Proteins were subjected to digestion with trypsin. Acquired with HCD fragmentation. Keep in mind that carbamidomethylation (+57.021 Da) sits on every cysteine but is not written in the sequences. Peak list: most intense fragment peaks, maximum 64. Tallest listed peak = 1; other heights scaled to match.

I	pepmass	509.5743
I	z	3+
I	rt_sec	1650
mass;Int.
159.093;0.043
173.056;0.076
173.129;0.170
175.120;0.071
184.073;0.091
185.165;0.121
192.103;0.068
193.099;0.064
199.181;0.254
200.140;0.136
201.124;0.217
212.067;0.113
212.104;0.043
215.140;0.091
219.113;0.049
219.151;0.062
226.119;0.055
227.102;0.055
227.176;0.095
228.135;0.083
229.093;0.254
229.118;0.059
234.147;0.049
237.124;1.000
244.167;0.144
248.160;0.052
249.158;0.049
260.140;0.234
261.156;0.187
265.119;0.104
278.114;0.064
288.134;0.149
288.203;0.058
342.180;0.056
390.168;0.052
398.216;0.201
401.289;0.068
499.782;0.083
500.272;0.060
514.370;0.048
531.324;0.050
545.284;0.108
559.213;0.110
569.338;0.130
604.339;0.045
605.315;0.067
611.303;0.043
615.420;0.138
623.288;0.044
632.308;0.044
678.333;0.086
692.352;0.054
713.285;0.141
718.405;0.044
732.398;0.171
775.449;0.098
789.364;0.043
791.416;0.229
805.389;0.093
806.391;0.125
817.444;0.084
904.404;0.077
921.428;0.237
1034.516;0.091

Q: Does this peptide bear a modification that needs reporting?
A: The answer is no.

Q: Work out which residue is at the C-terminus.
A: That is lysine (K).

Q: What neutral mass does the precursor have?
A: From (m/z − 1.00728) × 3 we get 1525.701 Da.

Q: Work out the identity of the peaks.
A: 261.156 y(2), 398.216 y(3), 545.284 y(4), 692.352 y(5), 806.391 y(6), 921.428 y(7), 1034.516 y(8), 265.119 b(2), 789.364 y(6)-NH3, 904.404 y(7)-NH3, 623.288 y(10)-NH3 2+, 237.124 a(2), 342.180 int(NNI)

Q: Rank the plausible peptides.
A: TYNNIDNFFHNK 99%

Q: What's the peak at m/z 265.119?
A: What appears at m/z 265.119 is b(2), namely the first 2 residues (TY), charge 1+.